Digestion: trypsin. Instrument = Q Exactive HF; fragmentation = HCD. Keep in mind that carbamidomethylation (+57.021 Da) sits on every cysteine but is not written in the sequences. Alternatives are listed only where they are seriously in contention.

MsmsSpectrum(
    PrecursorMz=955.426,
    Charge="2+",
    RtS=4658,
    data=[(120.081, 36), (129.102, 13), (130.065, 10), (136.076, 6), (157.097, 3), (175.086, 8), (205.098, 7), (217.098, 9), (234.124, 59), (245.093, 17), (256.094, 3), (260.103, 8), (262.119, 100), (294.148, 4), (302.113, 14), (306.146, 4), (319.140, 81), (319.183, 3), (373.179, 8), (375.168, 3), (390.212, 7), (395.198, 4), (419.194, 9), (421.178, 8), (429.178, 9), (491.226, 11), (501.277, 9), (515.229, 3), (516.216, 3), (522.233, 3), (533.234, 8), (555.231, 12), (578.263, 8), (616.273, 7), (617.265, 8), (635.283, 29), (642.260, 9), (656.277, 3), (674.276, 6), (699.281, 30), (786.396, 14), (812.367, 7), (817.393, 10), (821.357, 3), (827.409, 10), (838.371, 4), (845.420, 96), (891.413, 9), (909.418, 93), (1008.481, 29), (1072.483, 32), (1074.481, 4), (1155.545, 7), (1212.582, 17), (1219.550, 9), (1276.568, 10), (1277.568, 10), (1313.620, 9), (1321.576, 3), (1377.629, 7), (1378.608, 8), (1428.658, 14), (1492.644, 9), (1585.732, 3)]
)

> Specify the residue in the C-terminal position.
That is lysine (K).

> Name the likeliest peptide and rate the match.
NFGVDTGFYPLGSCTM(ox)K - 99%

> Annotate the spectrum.
imm(F) (120.081), y1-H2O (129.102), imm(Y) (136.076), int(GV) (157.097), int(FG) (205.098), a2 (234.124), b2-NH3 (245.093), b2 (262.119), y2 (294.148), b3-NH3 (302.113), int(TGF) (306.146), b3 (319.140), y3 (395.198), int(FGVD) (419.194), y4-CH4SO (491.226), b5-H2O (515.229), b5-NH3 (516.216), b5 (533.234), y4 (555.231), y5-CH4SO (578.263), b6-H2O (616.273), y6-CH4SO (635.283), y5 (642.260), b7-NH3 (674.276), y6 (699.281), y7 (812.367), b8 (838.371), y8-CH4SO (845.420), y8-H2O (891.413), y8 (909.418), y9-CH4SO (1008.481), y9 (1072.483), y10-CH4SO (1155.545), y10 (1219.550), y11 (1276.568), y11 iso1 (1277.568), y12-CH4SO (1313.620), y12 (1377.629), y13 (1492.644)

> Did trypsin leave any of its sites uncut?
None were missed.

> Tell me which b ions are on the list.
b2, b3, b5 and b8.